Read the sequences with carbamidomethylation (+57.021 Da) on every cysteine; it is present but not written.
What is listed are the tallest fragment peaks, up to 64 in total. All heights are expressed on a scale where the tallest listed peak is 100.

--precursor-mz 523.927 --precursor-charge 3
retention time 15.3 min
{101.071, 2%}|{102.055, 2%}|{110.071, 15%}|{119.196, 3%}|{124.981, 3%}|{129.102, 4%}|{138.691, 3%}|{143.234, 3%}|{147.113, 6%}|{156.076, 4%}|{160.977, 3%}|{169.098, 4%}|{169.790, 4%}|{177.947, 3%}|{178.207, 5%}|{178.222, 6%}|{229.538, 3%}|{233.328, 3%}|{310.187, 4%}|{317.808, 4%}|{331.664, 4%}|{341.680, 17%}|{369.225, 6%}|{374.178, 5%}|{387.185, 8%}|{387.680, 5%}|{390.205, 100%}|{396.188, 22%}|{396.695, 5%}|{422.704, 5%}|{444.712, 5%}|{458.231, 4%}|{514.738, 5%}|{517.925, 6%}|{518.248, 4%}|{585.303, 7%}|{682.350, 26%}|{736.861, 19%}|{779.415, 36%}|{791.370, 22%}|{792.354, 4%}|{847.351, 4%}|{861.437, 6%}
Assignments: 102.055 immonium E; 110.071 immonium H; 331.664 b7 2+; 341.680 y6 2+; 369.225 y3; 387.185 b8-H2O 2+; 387.680 b8-H2O 2+ iso1; 390.205 y7 2+; 396.188 b8 2+; 396.695 b8 2+ iso1; 444.712 b9 2+; 517.925 p-H2O 3+; 518.248 p-NH3 3+; 585.303 y5; 682.350 y6; 736.861 y14 2+; 779.415 y7; 791.370 b8
Peptide candidates: {"PPTAGHTEPPSEPPR": "probable"}
PTMs: none
Share of listed intensity explained: 76%
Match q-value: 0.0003

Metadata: Experimental condition: run type: standard; material: synthetic tryptic peptide pool. How were the spectra acquired? On Orbitrap Fusion ETD, using HCD. Material: synthetic peptides.